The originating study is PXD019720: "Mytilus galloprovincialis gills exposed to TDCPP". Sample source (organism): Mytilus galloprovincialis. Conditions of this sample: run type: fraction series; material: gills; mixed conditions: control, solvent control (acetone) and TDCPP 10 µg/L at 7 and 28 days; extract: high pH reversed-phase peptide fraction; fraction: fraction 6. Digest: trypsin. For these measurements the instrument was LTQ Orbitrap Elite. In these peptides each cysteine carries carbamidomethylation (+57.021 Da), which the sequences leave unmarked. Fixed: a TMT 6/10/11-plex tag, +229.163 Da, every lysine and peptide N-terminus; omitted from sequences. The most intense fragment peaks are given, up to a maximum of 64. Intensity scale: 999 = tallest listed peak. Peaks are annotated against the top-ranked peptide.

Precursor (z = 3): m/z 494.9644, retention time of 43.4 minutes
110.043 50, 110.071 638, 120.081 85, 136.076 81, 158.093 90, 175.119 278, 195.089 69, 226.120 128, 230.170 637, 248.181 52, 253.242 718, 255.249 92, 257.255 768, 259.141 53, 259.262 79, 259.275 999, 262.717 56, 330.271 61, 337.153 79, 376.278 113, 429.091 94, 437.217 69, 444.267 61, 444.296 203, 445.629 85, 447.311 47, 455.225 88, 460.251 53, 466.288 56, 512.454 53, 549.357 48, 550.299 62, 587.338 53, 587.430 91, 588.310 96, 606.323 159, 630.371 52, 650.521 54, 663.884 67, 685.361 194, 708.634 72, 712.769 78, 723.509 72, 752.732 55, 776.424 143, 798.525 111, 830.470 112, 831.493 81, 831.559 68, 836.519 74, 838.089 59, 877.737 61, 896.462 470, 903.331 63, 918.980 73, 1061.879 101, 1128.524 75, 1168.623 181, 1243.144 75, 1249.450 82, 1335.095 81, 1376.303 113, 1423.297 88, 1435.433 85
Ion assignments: y1 (175.119); y4 (460.251); y5 (588.310); y6 (685.361); y8 (896.462); b1 (587.430); b3 (798.525); y1-17 (158.093); whole tag (230.170)
Candidate: KPNPQGVER 90%
Modifications: only the fixed ones | Formula: C59[13C]8H113N17[15N]2O18 | Calculated mass: 1481.8720 Da | Precursor error: -0.4 ppm | Matched intensity: 22%